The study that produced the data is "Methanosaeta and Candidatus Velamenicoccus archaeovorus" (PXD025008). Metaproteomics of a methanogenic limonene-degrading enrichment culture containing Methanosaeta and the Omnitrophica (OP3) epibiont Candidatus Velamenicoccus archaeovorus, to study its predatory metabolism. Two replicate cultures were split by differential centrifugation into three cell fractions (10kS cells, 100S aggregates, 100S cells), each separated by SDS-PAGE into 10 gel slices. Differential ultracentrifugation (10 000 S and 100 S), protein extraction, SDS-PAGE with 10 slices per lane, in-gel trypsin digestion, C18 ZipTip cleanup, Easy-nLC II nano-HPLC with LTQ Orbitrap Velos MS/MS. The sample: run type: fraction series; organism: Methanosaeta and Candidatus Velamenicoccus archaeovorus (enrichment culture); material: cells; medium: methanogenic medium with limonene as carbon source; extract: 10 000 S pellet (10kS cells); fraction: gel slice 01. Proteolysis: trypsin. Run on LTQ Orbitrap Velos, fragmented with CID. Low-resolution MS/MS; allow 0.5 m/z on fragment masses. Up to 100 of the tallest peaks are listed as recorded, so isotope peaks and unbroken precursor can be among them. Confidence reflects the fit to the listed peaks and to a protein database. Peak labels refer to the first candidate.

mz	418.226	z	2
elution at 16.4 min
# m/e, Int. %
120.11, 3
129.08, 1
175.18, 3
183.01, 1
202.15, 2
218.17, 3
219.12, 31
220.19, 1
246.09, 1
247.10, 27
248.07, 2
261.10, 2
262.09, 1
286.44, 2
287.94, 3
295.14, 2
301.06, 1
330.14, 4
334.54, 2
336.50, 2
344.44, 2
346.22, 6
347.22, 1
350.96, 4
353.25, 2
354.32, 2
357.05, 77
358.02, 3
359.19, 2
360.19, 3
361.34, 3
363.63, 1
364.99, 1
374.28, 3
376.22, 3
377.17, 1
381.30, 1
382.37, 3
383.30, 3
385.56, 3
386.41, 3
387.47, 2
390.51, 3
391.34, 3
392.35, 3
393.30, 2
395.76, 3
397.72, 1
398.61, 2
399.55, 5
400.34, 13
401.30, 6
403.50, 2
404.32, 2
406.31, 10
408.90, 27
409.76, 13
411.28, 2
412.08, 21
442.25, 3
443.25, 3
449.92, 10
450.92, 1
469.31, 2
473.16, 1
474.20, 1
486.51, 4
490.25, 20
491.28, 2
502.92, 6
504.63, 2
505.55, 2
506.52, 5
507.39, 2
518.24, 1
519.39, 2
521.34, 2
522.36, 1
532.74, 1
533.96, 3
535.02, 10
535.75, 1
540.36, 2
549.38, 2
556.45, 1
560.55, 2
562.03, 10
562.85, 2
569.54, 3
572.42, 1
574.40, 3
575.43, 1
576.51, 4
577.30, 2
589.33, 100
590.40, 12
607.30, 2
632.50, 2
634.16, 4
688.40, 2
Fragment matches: 175.18 [y1], 219.12 [a2], 247.10 [b2], 346.22 [b3], 376.22 [y3], 442.25 [b4-H2O], 443.25 [b4-NH3], 490.25 [y4], 491.28 [y4 isotope], 574.40 [b5], 575.43 [b5 isotope], 589.33 [y5], 590.40 [y5 isotope], 688.40 [y6]
Rank 1: FVVNNSR
Probability: 0.98
Modifications: none; Monoisotopic mass: 834.4348 Da; Backbone bonds with an ion: 6 of 6; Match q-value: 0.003